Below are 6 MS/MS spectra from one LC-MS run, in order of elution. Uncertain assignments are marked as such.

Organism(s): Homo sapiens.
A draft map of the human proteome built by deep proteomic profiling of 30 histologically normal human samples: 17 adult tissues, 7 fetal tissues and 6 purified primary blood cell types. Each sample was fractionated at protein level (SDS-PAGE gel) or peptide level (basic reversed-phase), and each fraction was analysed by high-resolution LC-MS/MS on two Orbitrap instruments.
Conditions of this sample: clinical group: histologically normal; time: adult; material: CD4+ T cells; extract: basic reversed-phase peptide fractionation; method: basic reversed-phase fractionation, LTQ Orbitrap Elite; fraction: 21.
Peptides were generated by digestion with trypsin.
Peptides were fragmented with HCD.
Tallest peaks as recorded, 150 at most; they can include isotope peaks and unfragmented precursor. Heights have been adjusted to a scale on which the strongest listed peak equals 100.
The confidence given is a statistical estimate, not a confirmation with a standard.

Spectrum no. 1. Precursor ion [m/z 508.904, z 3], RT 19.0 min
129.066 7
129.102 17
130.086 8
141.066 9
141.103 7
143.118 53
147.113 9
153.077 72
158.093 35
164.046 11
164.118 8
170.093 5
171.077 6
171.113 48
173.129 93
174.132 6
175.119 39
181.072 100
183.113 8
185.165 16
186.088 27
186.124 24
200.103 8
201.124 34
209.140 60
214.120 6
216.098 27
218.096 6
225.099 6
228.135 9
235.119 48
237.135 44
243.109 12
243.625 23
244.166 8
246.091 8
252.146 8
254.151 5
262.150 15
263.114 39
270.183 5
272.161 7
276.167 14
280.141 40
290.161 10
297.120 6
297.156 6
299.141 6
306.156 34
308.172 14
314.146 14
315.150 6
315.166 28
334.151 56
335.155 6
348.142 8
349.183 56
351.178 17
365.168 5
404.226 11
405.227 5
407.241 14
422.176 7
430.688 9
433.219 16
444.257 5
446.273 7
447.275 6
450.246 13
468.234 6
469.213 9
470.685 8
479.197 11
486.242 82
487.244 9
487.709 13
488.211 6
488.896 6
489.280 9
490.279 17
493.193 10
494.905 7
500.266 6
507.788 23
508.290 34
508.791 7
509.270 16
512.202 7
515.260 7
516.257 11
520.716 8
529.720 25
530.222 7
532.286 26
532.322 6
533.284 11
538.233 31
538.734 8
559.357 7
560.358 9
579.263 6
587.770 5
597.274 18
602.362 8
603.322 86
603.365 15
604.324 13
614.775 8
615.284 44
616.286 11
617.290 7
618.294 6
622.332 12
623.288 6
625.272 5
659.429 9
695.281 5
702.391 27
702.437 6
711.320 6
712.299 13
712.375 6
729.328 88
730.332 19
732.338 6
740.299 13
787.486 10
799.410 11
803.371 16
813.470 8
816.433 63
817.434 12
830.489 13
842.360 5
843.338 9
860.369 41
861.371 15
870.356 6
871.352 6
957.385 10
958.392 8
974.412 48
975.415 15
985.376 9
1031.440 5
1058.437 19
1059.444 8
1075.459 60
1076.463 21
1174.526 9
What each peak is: y1 +R (175.119); y2 +S (262.150); y3 +S (349.183); y4 +H (486.242); y4^2 (243.625); y5 +E (615.284); y6 +N (729.328); y6^2 (365.168); y7 +M (860.369); y7^2 (430.688); y8 +N (974.412); y8^2 (487.709); y9 +T (1075.459); y9^2 (538.233); y10 +V (1174.526); y10^2 (587.770); y11^2 +A (623.288); b1 +(carb)-H (181.072); b2 +V (280.141); b3 +A (351.178); b4 +V (450.246); y1-NH3 (158.093); y4-H2O (468.234); y4-NH3 (469.213); y5-H2O (597.274); y5-H2O^2 (299.141); y6-H2O (711.320); y6-NH3 (712.299); y7-H2O (842.360); y7-NH3 (843.338); y7-NH3^2 (422.176); y8-NH3 (957.385); y8-NH3^2 (479.197); y9-NH3 (1058.437); y9-NH3^2 (529.720); y11-NH3^2 (614.775); a1 (153.077); a2 (252.146); internal VA-CO (143.118); internal VA (171.113); internal VT-CO (173.129); internal VT-H2O (183.113); internal VT (201.124); internal TN (216.098); internal NM-CO (218.096); internal HS (225.099); internal NM (246.091); internal AVT-H2O (254.151); internal VAV (270.183); internal AVT (272.161); internal VTN-H2O (297.156); internal VTN (315.166); internal VT-CO+i (174.132); y4+i (487.244); y8^2+i (488.211); y9-NH3^2+i (530.222); y9^2+i (538.734); y5+i (616.286); y5+2i (617.290); y5+3i (618.294); y6+i (730.332); y7+i (861.371); y8-NH3+i (958.392); y8+i (975.415); y9-NH3+i (1059.444); y9+i (1076.463)
Peptide candidates:
* (carb)-HVAVTNMNEHSSR 0.99
Elemental formula: C60H97N23O22S | Neutral mass: 1523.690 Da

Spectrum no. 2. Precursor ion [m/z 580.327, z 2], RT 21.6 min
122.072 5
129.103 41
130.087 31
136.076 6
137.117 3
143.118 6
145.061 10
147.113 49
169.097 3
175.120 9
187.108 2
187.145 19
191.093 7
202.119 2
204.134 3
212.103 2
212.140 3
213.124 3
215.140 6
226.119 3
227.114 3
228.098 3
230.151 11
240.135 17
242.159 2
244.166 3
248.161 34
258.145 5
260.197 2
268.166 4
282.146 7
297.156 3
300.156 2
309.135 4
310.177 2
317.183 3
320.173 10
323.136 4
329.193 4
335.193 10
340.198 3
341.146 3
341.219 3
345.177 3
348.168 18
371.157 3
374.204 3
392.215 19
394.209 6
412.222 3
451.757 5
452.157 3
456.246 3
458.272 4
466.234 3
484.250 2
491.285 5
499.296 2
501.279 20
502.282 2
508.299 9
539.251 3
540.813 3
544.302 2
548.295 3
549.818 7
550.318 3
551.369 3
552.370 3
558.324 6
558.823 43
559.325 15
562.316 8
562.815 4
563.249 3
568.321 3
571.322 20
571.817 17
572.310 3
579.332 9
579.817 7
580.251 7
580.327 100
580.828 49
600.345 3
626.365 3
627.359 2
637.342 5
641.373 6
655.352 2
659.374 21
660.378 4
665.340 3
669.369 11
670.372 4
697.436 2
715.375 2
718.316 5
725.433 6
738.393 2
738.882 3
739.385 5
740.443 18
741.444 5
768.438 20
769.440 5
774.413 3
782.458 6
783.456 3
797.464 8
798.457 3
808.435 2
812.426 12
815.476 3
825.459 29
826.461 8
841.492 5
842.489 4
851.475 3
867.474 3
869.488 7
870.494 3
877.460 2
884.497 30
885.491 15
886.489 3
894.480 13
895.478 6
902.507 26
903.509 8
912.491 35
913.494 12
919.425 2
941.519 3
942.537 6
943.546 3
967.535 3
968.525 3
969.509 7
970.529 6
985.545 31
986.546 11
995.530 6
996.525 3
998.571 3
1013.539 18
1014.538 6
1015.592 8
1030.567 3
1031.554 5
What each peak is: y1 +K (147.113); y2 +T (248.161); y3 +S (335.193); y4 +G (392.215); y5 +V (491.285); y6 +A (562.316); y7 +P (659.374); y8 +R (815.476); y9 +S (902.507); y9^2 (451.757); y10 +I (1015.592); y10^2 (508.299); b1 +(carb)-T (145.061); b2 +I (258.145); b3 +S (345.177); b4 +R (501.279); b6 +PA (669.369); b7 +V (768.438); b8 +G (825.459); b9 +S (912.491); b10 +T (1013.539); y1-H2O (129.103); y1-NH3 (130.087); y4-H2O (374.204); y8-H2O (797.464); y9-H2O (884.497); y10-NH3 (998.571); y10-H2O^2 (499.296); b2-H2O (240.135); b4-NH3 (484.250); b8-NH3 (808.435); b9-H2O (894.480); b10-H2O (995.530); a2 (230.151); a3 (317.183); a6 (641.373); a7 (740.443); a10 (985.545); precursor-H2O^2 (571.322); precursor^2 (580.327); internal PA (169.097); internal PAV (268.166); internal PAVGS (412.222); b4+i (502.282); precursor^2+i (580.828); y7+i (660.378); b6+i (670.372); a7+i (741.444); b7+i (769.440); b8+i (826.461); b9-H2O+i (895.478); y9+i (903.509); b9+i (913.494); a10+i (986.546); b10-H2O+i (996.525); b10+i (1014.538)
Peptide candidates:
* (carb)-TISRPAVGSTK 0.99
Elemental formula: C48H86N16O17 | From protein: Proto-oncogene vav (VAV1, P15498) | Position in protein: 772-782 | Neutral mass: 1158.639 Da

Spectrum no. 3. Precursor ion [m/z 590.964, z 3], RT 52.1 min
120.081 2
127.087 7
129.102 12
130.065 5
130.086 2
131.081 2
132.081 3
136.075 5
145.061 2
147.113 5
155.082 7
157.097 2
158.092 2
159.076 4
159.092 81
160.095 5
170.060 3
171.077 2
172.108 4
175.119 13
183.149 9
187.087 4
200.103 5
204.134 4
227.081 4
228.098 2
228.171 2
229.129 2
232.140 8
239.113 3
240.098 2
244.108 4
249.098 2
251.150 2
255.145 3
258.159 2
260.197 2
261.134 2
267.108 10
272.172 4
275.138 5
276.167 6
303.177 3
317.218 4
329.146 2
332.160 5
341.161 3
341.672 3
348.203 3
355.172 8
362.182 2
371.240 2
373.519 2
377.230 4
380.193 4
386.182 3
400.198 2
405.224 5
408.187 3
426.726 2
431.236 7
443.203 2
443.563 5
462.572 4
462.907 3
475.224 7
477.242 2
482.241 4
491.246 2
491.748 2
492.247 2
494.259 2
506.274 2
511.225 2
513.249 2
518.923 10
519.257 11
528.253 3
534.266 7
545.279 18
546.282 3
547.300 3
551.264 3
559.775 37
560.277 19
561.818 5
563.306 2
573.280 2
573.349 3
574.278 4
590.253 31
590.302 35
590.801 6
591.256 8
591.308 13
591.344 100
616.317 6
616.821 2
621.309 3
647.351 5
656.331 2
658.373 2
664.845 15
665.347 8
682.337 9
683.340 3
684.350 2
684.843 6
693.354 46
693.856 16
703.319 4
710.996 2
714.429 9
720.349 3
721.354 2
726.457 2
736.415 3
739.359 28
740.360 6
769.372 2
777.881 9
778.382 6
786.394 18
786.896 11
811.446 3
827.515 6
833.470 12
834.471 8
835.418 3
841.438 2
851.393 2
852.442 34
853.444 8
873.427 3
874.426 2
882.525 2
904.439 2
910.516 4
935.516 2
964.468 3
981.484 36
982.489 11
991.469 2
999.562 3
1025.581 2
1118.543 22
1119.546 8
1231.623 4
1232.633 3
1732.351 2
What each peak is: y1 +R (175.119); y2 +Q (303.177); y3 +Q (431.236); y4 +N (545.279); y5 +H (682.337); y5^2 (341.672); y6 +G (739.359); y7 +L (852.442); y7^2 (426.726); y8 +E (981.484); y8^2 (491.246); y9 +H (1118.543); y9^2 (559.775); y10 +I (1231.623); y10^2 (616.317); y11^2 +P (664.845); y12^2 +G (693.354); y12^3 (462.572); y13^2 +W (786.394); b2 +(carb)-GV (200.103); b3 +W (386.182); b4 +G (443.203); y1-NH3 (158.092); y4-NH3 (528.253); y7-NH3 (835.418); y8-H2O^2 (482.241); y9-NH3^2 (551.264); y11-NH3^2 (656.331); y12-NH3^2 (684.843); y13-NH3^2 (777.881); a2 (172.108); internal GP-CO (127.087); internal GP (155.082); internal HE-CO (239.113); internal WG (244.108); internal HE-H2O (249.098); internal IH (251.150); internal HE (267.108); internal WGP (341.161); internal PIH (348.203); internal IHE-H2O (362.182); internal IHE (380.193); internal GPIH (405.224); internal PIHE (477.242); internal PIHELG (647.351); imm(W) (159.092); imm(W)+i (160.095); y12^3+i (462.907); y8^2+i (491.748); y8^2+2i (492.247); y4+i (546.282); y9^2+i (560.277); y10^2+i (616.821); y11^2+i (665.347); y5+i (683.340); y12^2+i (693.856); y6+i (740.360); y13-NH3^2+i (778.382); y13^2+i (786.896); y7+i (853.444); y8+i (982.489); y9+i (1119.546); y10+i (1232.633)
Peptide candidates:
* (carb)-GVWGPIHELGHNQQR 0.99
Elemental formula: C77H115N27O22 | From protein: TRPM8 channel-associated factor 2 (TCAF2, A6NFQ2) | Position in protein: 751-765 | Neutral mass: 1769.870 Da

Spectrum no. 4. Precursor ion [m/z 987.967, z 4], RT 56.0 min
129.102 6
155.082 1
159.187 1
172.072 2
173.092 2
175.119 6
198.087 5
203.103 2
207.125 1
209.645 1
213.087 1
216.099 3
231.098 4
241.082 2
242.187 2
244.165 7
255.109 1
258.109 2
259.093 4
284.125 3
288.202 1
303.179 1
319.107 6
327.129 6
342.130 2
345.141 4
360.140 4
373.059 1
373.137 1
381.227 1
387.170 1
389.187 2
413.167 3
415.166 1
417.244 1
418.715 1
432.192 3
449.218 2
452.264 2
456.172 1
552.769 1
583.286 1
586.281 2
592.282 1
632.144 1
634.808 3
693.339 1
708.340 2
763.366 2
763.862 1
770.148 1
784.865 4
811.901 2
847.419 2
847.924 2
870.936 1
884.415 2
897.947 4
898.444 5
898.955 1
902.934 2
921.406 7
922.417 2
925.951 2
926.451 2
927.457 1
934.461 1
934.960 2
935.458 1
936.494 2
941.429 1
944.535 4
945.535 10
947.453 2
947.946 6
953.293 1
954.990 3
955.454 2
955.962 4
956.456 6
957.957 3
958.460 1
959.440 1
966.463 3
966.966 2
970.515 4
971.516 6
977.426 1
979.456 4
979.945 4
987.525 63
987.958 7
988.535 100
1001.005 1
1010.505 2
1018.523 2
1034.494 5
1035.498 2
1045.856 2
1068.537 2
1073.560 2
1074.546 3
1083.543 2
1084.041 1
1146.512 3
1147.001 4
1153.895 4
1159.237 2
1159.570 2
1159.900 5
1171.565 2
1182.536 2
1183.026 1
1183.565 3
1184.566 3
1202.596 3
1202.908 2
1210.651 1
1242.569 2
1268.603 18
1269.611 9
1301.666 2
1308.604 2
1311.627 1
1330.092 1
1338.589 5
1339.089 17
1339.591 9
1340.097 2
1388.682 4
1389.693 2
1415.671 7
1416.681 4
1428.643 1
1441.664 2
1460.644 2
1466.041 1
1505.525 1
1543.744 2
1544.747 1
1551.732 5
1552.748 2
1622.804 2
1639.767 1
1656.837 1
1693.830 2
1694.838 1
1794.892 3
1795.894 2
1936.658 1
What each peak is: y2 +PK (244.165); y3 +H (381.227); y4 +A (452.264); y8 (936.494); y9 +H (1073.560); y10 +E (1202.596); y11 +V (1301.666); y12 +S (1388.682); y13 +Y (1551.732); y14 +A (1622.804); y14^2 (811.901); y15 +A (1693.830); y15^2 (847.419); y16 +T (1794.892); y16^2 (897.947); y18^2 +QI (1018.523); y31^3 (1159.237); b2 +(carb)-AT (216.099); b3 +E (345.141); b13 (1428.643); y1-H2O (129.102); y19-NH3^2 (1074.546); b2-H2O (198.087); b3-H2O (327.129); b4-H2O (456.172); y15^2+i (847.924); y16^2+i (898.444); y31^3+i (1159.570); y31^3+2i (1159.900); y12+i (1389.693); y13+i (1552.748); y15+i (1694.838); y16+i (1795.894)
Peptide candidates:
* (carb)-ATEEPEDVRSEAALDQEQITAAYSVEHNQLEAHPK 0.90
Elemental formula: C166H258N48O64 | From protein: Protein PRRC2C (PRRC2C, Q9Y520) | Position in protein: 825-859 | Neutral mass: 3947.839 Da

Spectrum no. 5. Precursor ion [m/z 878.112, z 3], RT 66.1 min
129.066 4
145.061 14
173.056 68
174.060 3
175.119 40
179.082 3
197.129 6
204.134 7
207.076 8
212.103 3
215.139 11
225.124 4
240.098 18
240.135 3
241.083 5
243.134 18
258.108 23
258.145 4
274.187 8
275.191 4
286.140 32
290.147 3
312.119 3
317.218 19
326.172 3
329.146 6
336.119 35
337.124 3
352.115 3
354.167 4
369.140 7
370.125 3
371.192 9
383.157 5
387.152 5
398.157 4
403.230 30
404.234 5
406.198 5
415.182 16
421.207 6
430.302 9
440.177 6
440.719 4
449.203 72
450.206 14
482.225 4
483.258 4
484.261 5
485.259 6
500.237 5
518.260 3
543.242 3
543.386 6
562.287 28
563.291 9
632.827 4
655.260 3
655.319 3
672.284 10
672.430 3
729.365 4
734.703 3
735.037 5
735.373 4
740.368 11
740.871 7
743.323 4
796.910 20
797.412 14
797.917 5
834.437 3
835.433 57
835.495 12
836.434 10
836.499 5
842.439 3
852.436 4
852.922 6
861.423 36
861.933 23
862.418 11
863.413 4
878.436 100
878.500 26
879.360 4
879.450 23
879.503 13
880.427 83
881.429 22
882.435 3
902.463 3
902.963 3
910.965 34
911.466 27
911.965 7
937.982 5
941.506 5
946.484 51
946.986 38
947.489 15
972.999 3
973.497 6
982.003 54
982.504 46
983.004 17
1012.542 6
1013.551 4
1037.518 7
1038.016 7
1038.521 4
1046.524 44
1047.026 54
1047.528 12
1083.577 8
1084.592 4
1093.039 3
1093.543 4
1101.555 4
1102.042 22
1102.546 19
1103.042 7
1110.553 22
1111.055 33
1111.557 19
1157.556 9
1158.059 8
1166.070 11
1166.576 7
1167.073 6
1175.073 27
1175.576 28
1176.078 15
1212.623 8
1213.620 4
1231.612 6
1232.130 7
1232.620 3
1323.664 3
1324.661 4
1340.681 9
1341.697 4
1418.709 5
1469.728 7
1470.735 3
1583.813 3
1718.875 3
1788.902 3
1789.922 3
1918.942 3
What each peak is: y1 +R (175.119); y2 +D (290.147); y3 +L (403.230); y4 +D (518.260); y5 +H (655.319); y7 +PQ (880.427); y7^2 (440.719); y10^2 +LRD (632.827); y12^2 +SQ (740.368); y13^2 +L (796.910); y15^2 +VE (910.965); y16^2 +A (946.484); y17^2 +A (982.003); y18^2 +E (1046.524); y19^2 +Q (1110.553); y20^3 +K(ac) (797.412); b2 +EI (243.134); b6^2 (371.192); y14-NH3^2 (852.922); y17-H2O^2 (972.999); y17-NH3^2 (973.497); y18-H2O^2 (1037.518); y19-H2O^2 (1101.555); y19-NH3^2 (1102.042); b2-H2O (225.124); a2 (215.139); internal QE-H2O (240.098); internal QE (258.108); internal QEA (329.146); y3+i (404.234); y12^2+i (740.871); y7+i (881.429); y7+2i (882.435); y15^2+i (911.466); y15^2+2i (911.965); y16^2+i (946.986); y16^2+2i (947.489); y17^2+i (982.504); y17^2+2i (983.004); y18-H2O^2+i (1038.016); y18-H2O^2+2i (1038.521); y18^2+i (1047.026); y18^2+2i (1047.528); y19-NH3^2+i (1102.546); y19-NH3^2+2i (1103.042); y19^2+i (1111.055); y19^2+2i (1111.557)
Peptide candidates:
* EIK(ac)QEAAVELSQLRDPQHDLDR 0.75
* (ac)-EIKQEAAVELSQLRDPQHDLDR 0.20
These differ only in where the modification sits.
From protein: Putative cytochrome b-c1 complex subunit Rieske-like protein 1 (UQCRFS1P1, P0C7P4) | Position in protein: 192-213 | Neutral mass: 2631.314 Da

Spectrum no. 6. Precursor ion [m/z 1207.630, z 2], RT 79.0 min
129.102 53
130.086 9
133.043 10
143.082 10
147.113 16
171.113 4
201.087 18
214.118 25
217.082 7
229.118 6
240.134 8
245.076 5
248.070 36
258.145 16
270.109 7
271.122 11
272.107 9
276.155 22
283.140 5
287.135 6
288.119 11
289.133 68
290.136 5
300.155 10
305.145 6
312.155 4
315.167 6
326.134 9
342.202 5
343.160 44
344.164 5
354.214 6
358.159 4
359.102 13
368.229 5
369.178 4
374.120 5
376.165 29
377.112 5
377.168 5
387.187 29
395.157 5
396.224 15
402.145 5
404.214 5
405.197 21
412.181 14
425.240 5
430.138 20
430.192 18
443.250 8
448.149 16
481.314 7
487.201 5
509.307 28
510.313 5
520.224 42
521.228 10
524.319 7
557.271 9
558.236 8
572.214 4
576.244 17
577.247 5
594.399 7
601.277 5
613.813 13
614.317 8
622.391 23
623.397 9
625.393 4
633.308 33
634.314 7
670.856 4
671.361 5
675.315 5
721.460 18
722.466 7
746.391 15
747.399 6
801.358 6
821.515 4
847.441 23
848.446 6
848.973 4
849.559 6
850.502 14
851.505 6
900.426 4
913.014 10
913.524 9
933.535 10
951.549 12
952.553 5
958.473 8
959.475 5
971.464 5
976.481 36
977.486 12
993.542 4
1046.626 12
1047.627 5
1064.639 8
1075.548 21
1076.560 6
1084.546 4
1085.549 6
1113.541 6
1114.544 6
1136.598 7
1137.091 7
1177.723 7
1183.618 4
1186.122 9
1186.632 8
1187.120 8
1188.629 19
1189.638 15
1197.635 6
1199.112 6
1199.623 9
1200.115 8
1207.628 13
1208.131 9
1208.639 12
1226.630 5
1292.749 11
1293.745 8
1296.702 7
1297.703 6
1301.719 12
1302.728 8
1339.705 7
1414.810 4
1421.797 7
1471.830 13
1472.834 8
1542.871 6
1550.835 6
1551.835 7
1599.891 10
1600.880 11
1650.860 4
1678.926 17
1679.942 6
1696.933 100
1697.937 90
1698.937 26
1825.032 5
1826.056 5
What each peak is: y1 +K (147.113); y2 +E (276.155); y3 +E (405.197); y4 +D (520.224); y5 +L (633.308); y6 +L (746.391); y7 +T (847.441); y8 +E (976.481); y9 +V (1075.548); y10 +L (1188.629); y11 +L (1301.719); y12 +L (1414.810); y13 +G (1471.830); y14 +A (1542.871); y15 +G (1599.891); y16 +P (1696.933); y16^2 (848.973); y17 +K (1825.032); y17^2 (913.014); y21^2 (1136.598); b1 +(carb)-V (143.082); b2 +A (214.118); b3 +E (343.160); b4 +S (430.192); b11 (1113.541); b11^2 (557.271); b12 +L (1226.630); b12^2 (613.813); b13 +L (1339.705); y1-H2O (129.102); y1-NH3 (130.086); y2-H2O (258.145); y3-H2O (387.187); y8-H2O (958.473); y16-H2O (1678.926); b4-H2O (412.181); b5-H2O (572.214); b16-H2O (1650.860); a3 (315.167); precursor-NH3^2 (1199.112); precursor^2 (1207.628); internal GL (171.113); internal AE (201.087); internal ES (217.082); internal VE (229.118); internal DE (245.076); internal SC(cam) (248.070); internal AES-H2O (270.109); internal PGAG (283.140); internal AES (288.119); internal C(cam)K (289.133); internal LVE (342.202); internal KPGA (354.214); internal LDE (358.159); internal ESC(cam)-H2O (359.102); internal DEE (374.120); internal SC(cam)K (376.165); internal ESC(cam) (377.112); internal PGAGL (396.224); internal LVET (443.250); internal AESC(cam) (448.149); internal LDEE (487.201); internal PGAGLL (509.307); imm(C(cam)) (133.043); internal C(cam)K+i (290.136); b3+i (344.164); internal SC(cam)K+i (377.168); internal PGAGLL+i (510.313); y4+i (521.228); b12^2+i (614.317); y5+i (634.314); y6+i (747.399); y7+i (848.446); y17^2+i (913.524); y8-H2O+i (959.475); y8+i (977.486); y9+i (1076.560); b11+i (1114.544); y21^2+i (1137.091); y10+i (1189.638); precursor-NH3^2+i (1199.623); precursor-NH3^2+2i (1200.115); precursor^2+i (1208.131); precursor^2+2i (1208.639); y11+i (1302.728); y13+i (1472.834); y16-H2O+i (1679.942); y16+i (1697.937); y16+2i (1698.937)
Peptide candidates:
* (carb)-VAESC(cam)KPGAGLLLVETLLDEEK 0.99
Elemental formula: C104H176N26O37S | From protein: Probable bifunctional dTTP/UTP pyrophosphatase/methyltransferase protein (ASMTL, O95671) | Position in protein: 542-563 | Neutral mass: 2413.245 Da